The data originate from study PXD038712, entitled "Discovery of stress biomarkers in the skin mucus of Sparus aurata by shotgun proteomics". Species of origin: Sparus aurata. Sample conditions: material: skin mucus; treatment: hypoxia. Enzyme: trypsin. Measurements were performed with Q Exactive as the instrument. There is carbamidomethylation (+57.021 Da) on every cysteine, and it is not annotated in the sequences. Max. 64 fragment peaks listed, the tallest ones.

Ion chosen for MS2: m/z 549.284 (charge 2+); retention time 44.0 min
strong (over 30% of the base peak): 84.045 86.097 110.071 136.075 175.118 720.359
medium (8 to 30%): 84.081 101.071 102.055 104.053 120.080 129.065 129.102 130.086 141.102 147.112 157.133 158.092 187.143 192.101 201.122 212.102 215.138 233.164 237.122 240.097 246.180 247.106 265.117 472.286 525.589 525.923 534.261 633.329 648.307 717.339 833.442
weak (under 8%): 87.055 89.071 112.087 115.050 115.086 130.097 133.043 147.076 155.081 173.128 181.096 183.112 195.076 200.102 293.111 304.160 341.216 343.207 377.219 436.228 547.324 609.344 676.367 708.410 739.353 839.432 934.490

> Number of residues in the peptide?
10 residues long.

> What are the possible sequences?
YTLSVNTSGR
Reliability: near certain

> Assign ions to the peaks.
175.118 y1, 534.261 y5, 633.329 y6, 720.359 y7, 833.442 y8, 934.490 y9, 265.117 b2, 158.092 y1-NH3, 247.106 b2-H2O, 237.122 a2, 173.128 internal-LS-CO, 183.112 internal-LS-H2O, 187.143 internal-TL-CO, 201.122 internal-LS, 215.138 internal-TL, 86.097 imm L/I, 87.055 imm N, 112.087 imm R-NH3, 136.075 imm Y

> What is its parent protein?
Hydroperoxide isomerase ALOXE3-like (LOC115574000, A0A671WUC3), residues 438 to 447.

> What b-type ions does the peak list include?
b2.

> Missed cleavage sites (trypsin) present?
Count: 0.

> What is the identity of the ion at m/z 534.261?
m/z 534.261: y5, the last 5 residues (NTSGR), charge 1+.